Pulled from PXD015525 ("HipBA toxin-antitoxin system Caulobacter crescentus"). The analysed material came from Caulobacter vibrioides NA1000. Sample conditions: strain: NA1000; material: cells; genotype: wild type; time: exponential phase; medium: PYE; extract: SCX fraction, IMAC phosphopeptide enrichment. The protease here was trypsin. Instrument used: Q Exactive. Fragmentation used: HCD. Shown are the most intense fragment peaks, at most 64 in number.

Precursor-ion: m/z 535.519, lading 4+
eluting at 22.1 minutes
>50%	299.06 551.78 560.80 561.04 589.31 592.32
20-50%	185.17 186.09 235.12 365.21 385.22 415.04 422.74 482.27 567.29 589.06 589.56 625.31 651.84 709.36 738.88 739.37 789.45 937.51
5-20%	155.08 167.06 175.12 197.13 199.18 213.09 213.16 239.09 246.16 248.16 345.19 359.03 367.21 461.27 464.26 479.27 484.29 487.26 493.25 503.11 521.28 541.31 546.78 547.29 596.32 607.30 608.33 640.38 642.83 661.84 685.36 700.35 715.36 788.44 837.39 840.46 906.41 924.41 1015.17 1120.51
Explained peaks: [(175.12, "y1+ +R"), (246.16, "y2+ +A"), (422.74, "y7++"), (487.26, "y8++ +E"), (551.78, "y9++ +E"), (608.33, "y10++ +I"), (651.84, "y11++ +S"), (709.36, "y12++ +D"), (625.31, "b5+"), (837.39, "b7+ +PD"), (924.41, "b8+ +S"), (700.35, "y12-H2O++"), (607.30, "b5-H2O+"), (906.41, "b8-H2O+")]
Putative peptide: FRFSSPDSIEEIRNQSAR
Confidence: 0.99
Could also be: none close
Modified residues: none | Species: Caulobacter vibrioides | Observed mass: 2138.047 Da | Residues the ladder does not order: F1-S5, I12-S16